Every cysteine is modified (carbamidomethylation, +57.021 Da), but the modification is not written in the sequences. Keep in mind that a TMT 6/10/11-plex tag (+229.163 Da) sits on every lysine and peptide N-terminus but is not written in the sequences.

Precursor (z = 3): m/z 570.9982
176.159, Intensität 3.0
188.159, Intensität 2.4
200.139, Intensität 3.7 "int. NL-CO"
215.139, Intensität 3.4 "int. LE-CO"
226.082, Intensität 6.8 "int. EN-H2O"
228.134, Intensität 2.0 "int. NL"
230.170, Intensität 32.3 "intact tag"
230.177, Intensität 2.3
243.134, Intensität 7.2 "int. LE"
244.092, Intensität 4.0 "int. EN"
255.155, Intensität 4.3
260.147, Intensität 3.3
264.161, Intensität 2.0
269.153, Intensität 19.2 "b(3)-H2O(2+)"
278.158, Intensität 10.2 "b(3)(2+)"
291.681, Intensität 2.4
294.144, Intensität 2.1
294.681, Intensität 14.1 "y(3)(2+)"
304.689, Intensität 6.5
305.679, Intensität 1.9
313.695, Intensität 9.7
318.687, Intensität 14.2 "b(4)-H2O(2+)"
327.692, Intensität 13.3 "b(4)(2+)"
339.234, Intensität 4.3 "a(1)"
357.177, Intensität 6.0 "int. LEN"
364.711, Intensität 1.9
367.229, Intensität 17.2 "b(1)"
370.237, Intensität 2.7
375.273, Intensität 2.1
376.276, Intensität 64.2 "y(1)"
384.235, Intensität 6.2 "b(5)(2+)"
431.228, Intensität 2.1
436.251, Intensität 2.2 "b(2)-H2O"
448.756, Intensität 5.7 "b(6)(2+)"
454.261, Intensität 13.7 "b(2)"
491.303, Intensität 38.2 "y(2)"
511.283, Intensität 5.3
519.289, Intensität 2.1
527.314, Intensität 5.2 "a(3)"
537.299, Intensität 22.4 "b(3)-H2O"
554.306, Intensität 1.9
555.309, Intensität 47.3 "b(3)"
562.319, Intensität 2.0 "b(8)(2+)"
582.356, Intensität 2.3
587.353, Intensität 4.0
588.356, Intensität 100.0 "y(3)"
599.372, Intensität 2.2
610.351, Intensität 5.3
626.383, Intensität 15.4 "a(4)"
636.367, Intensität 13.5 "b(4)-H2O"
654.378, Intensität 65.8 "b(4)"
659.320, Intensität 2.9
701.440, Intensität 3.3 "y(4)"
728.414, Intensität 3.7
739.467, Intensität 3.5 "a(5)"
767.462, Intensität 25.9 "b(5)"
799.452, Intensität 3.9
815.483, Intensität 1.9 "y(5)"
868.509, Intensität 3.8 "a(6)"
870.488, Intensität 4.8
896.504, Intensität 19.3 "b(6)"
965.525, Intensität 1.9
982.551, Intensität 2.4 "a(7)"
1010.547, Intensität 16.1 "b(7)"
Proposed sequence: HSTVLENLPDK
Confidence in the match: 0.99
Modified residues: only the fixed ones; Molecular formula: C70[13C]8H129N17[15N]2O23; Precursor mass error: +0.6 ppm; Matched intensity: 88%; Bonds covered: 10 of 10; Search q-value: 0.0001; Neutral mass: 1709.973 Da; Order not fixed by the main ion series: none

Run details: Source species: Sus scrofa domesticus. The sample: material: lung tissue; tmt mix: control and hydrogen sulfide inhalation lung samples; fraction: fraction 4. The digestion used trypsin. The instrument was Orbitrap Fusion Lumos, and the fragmentation method was HCD.